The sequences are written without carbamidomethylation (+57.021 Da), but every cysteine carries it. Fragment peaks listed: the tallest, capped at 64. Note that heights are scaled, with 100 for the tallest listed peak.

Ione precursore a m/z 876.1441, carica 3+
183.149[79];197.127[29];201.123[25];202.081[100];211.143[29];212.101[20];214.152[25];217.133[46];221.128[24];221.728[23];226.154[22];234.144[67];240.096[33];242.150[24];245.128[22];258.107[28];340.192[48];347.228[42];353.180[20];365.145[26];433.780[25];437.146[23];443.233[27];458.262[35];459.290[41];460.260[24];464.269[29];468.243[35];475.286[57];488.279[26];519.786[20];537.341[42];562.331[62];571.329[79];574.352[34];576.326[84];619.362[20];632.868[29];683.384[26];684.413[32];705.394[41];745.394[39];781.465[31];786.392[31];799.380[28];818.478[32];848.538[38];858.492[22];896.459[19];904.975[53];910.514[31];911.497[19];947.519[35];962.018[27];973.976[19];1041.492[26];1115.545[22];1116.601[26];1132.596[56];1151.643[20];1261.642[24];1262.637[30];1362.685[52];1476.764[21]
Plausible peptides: {"RQSAKPIEQLLTEGQELMVQISK": "99%"}
Modified residues: none; Mass error: -2.1 ppm; Backbone bonds with an ion: 16 of 22; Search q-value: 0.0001; Taxon: Nitrospira moscoviensis; Neutral mass: 2625.410 Da
Peak identities: 183.149 (internal PI-CO) | 201.123 (internal IS) | 211.143 (internal PI) | 214.152 (internal QL-CO) | 226.154 (internal KP) | 234.144 (y2) | 240.096 (internal EQ-H2O) | 242.150 (internal QL) | 258.107 (internal EQ) | 347.228 (y3) | 443.233 (b4) | 458.262 (y4-NH3) | 468.243 (internal PIEQ) | 475.286 (y4) | 519.786 (b9++) | 571.329 (b5) | 574.352 (y5) | 576.326 (b10++) | 632.868 (b11++) | 705.394 (y6) | 781.465 (b7) | 818.478 (y7) | 896.459 (b16-NH3++) | 904.975 (b16++) | 910.514 (b8) | 947.519 (y8) | 1132.596 (y10) | 1151.643 (b10) | 1261.642 (y11) | 1262.637 (y11 13C) | 1362.685 (y12)

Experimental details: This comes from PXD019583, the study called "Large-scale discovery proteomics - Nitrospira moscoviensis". The sample was obtained from Nitrospira moscoviensis. Sample conditions: run type: fraction series; strain: M-1; genome: NZ_CP011801.1; material: cells; medium: NOB mineral salts medium with nitrite; setting: membrane bioreactor, steady state; extract: soluble protein fraction, high pH reversed-phase fractionated; fraction: high pH fraction 7. Enzymatic digestion was performed using trypsin. Source instrument: Q Exactive.